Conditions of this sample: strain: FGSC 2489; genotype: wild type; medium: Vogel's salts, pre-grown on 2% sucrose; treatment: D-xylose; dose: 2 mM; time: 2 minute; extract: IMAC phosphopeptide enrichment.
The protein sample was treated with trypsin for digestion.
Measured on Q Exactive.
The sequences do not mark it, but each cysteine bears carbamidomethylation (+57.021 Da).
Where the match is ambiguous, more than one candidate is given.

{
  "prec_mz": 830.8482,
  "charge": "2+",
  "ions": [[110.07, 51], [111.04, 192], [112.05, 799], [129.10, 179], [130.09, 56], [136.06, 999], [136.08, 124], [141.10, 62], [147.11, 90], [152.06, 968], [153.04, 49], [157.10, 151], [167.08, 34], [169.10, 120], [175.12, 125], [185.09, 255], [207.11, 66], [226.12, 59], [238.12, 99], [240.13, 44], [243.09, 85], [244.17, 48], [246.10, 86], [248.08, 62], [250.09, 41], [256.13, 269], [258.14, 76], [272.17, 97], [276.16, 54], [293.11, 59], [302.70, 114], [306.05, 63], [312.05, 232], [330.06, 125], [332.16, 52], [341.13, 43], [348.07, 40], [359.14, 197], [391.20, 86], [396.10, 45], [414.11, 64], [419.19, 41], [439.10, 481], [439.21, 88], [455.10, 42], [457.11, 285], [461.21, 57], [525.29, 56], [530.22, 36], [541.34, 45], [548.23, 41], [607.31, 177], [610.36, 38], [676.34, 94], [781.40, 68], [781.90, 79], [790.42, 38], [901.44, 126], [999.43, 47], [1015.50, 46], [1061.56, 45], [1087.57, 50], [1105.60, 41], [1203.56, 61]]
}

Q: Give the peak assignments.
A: 147.11 = y1 +K; 276.16 = y2 +E; 607.31 = y5 +PAY; 999.43 = y8 +PQS[Phospho]; 185.09 = b2 +SP; 256.13 = b3 +A; 419.19 = b4 +Y; 548.23 = b5 +E; 129.10 = y1-18; 130.09 = y1-17; 258.14 = y2-18; 676.34 = y6-98; 901.44 = y8-98; 1015.50 = y9-98; 167.08 = b2-18; 238.12 = b3-18; 530.22 = b5-18; 157.10 = a2; 391.20 = a4; 332.16 = internal PAY; 461.21 = internal PAYE; 136.08 = imm. Y

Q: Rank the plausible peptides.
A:
* SPAYENPQS[Phospho]PAYEK (0.99)